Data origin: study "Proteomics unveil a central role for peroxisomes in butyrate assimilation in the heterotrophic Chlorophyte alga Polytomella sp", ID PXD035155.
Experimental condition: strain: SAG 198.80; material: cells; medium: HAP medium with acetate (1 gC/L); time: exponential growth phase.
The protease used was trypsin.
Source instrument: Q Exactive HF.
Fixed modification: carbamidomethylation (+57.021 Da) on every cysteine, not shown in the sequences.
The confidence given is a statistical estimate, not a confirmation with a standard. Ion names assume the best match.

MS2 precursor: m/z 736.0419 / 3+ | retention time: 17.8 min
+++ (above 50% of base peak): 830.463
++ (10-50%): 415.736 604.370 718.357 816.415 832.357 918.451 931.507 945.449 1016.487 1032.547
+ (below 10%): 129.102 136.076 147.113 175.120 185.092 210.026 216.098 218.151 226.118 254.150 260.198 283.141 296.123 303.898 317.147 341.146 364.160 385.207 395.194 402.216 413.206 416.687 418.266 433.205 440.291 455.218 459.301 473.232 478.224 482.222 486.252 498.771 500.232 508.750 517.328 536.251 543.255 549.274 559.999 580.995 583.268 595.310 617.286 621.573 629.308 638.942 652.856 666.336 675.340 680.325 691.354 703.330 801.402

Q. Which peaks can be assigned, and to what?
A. 147.113 [y1 +K], 218.151 [y2 +A], 418.266 [y4 +SI], 517.328 [y5 +V], 604.370 [y6 +S], 830.463 [y8 +PE], 415.736 [y8²⁺], 931.507 [y9 +T], 1032.547 [y10 +T], 216.098 [b2 +TN], 317.147 [b3 +T], 703.330 [b6 +KEE], 832.357 [b7 +E], 416.687 [b7²⁺], 945.449 [b8 +I], 473.232 [b8²⁺], 1016.487 [b9 +A], 508.750 [b9²⁺], 129.102 [y1-H2O], 500.232 [b9-NH3²⁺], 543.255 [b10-H2O²⁺], 629.308 [b12-H2O²⁺], 680.325 [b13-NH3²⁺], 413.206 [internal PESV]

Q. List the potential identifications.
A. TNTKEEEIASATTPESVSIAK
Match probability: 0.99
Alternatives: -

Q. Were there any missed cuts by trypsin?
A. 1 left uncut: after K4.

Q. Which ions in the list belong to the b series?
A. b2, b3, b6, b7, b8 and b9.